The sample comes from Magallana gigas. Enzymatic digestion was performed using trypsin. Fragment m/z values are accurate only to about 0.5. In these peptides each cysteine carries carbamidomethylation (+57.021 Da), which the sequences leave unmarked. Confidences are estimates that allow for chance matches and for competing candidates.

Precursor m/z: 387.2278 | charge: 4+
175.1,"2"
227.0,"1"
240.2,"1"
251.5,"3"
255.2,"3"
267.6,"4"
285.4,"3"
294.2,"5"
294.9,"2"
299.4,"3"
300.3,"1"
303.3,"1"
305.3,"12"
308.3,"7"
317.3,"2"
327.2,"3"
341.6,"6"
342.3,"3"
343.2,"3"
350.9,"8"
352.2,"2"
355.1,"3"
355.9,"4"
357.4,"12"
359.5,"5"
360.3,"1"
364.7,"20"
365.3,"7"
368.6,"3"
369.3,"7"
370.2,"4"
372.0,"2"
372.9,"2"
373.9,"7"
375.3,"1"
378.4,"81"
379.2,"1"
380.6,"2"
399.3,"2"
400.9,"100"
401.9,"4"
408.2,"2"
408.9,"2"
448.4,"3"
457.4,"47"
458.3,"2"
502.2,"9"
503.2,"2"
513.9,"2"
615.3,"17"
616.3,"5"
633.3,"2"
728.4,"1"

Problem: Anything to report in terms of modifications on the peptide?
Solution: No reportable modification.

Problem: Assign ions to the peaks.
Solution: 357.4 is y6(2+), 400.9 is y7(2+) +S, 457.4 is y8(2+) +L, 305.3 is y8(3+), 513.9 is y9(2+) +L, 373.9 is b6(2+), 502.2 is b4-H2O, 615.3 is b5-H2O, 364.7 is b6-H2O(2+)

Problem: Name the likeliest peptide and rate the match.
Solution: EKFDLLSPDILKK, 99%

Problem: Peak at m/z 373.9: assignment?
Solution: Peak at m/z 373.9, assigned b6(2+): the first 6 residues (EKFDLL), charge 2+.